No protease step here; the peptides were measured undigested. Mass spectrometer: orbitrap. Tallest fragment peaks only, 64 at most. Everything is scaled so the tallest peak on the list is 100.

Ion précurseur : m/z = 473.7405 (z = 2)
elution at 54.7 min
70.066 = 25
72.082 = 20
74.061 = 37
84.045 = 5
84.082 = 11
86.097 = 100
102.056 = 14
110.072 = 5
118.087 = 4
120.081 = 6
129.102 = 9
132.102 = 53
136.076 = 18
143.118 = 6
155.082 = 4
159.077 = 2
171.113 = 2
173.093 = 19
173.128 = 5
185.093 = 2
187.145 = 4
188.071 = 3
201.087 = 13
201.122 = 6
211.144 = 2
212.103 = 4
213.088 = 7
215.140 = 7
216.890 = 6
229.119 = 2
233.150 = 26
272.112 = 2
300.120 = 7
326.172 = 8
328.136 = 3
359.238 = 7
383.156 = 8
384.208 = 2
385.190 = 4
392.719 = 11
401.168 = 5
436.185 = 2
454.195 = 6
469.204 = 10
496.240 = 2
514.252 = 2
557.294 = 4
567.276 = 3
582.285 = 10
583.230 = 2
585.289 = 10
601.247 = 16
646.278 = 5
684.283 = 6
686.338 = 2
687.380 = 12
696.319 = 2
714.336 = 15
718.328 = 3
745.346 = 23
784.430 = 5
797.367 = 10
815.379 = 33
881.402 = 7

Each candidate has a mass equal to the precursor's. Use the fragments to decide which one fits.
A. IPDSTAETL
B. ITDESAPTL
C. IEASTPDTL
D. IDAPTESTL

Option A: IPDSTAETL. Matched b and y ions by option: 8 for A, 5 for B, 4 for C and 5 for D.

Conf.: 0.99
Annotation: y1 132.102; y2 233.150; b2 211.144; b3 326.172; b5 514.252; b6 585.289; b7 714.336; b8 815.379; y2-H2O 215.140; y7-H2O 718.328; b5-H2O 496.240; b6-H2O 567.276; b7-H2O 696.319; b8-H2O 797.367; a6 557.294; a7 686.338; int(TA-H2O) 155.082; int(TA) 173.093; int(PD-CO) 185.093; int(AE) 201.087; int(PD) 213.088; int(PDS) 300.120; int(PDST) 401.168; int(PDSTAE) 601.247; Imm-P 70.066; Imm-T 74.061; Imm-E-H2O 84.045; Imm-L/I 86.097; Imm-E 102.056